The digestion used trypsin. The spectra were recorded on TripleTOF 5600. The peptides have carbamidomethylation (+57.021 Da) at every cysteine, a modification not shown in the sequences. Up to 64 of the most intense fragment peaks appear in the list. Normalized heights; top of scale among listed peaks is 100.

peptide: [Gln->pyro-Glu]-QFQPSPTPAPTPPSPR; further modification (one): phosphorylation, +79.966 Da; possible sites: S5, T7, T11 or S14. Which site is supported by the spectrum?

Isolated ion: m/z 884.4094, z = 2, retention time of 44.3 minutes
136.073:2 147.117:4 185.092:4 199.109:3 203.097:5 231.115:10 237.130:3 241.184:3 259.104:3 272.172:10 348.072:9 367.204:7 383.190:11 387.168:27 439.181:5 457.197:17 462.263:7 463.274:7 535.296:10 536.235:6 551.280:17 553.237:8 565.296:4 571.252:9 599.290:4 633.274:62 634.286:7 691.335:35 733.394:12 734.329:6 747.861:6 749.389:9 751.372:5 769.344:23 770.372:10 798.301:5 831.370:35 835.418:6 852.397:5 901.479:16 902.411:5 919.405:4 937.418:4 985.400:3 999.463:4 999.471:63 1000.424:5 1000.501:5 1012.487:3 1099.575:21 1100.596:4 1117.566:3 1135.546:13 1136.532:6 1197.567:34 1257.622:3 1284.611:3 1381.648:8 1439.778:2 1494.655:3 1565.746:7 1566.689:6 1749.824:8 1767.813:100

The evidence from y5 at 633.274 and b11 at 1135.546 fits S14 and not T11. The signal assigned to y5 at 633.274, b7 at 769.344 and y7 at 831.370 is compatible with S14 and not with T7. On the basis of y5 at 633.274, y7 at 831.370 and y11 at 1197.567, the site that fits is S14, not S5. The modification is placed on S14, which gives [Gln->pyro-Glu]-QFQPSPTPAPTPPS[Phospho]PR.

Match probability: 99%
Fragment assignments: 185.092 int PS | 199.109 int PT | 231.115 a2 | 259.104 b2 | 272.172 y2 | 383.190 int PSPT | 387.168 b3 | 535.296 y5-H3PO4 | 551.280 int PSPTPA | 553.237 b5-H2O | 565.296 int PTPAPT | 571.252 b5 | 599.290 y11++ | 633.274 y5 | 634.286 y12-NH3++ | 691.335 y13++ | 733.394 y7-H3PO4 | 734.329 y6 | 769.344 b7 | 831.370 y7 | 835.418 prec-H3PO4++ | 901.479 y9-H3PO4 | 902.411 y8 | 999.463 y9 | 1099.575 y11-H3PO4 | 1135.546 b11 | 1197.567 y11 | 1284.611 y12 | 1381.648 y13 | 1767.813 prec